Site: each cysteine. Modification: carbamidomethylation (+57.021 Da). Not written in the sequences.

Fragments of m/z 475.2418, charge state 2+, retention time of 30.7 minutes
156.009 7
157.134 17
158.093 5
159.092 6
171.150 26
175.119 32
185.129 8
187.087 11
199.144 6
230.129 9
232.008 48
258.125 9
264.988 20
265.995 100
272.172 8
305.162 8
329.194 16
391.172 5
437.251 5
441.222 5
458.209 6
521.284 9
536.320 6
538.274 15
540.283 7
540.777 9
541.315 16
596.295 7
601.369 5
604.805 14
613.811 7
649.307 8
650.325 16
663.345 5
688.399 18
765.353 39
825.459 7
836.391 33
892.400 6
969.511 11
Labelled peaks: 175.119: y1, 521.284: y4, 650.325: y5, 765.353: y6, 836.391: y7, 185.129: b2, 158.093: y1-NH3, 305.162: y2-NH3, 157.134: a2
Top hit: IADEAQFR
Confidence in the match: secure
Molecular formula: C41H64N12O14 | Calculated mass: 948.4665 Da | Matched intensity: 28% | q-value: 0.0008 | From protein: Uncharacterized protein (CHLRE_01g000900v5, A0A2K3E4Q3) | Taxon: Chlamydomonas reinhardtii | Precursor neutral mass: 948.469 Da
Likely co-fragmented peptide: VVEQGSHSELLAR (3+), giving 199.144: b2, 601.369: y5, 688.399: y6, 825.459: y7, 969.511: y9

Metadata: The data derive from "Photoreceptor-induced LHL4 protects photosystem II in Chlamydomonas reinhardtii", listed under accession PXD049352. Sample from Chlamydomonas reinhardtii. The sample was digested using trypsin. MS instrument: Orbitrap Exploris 480.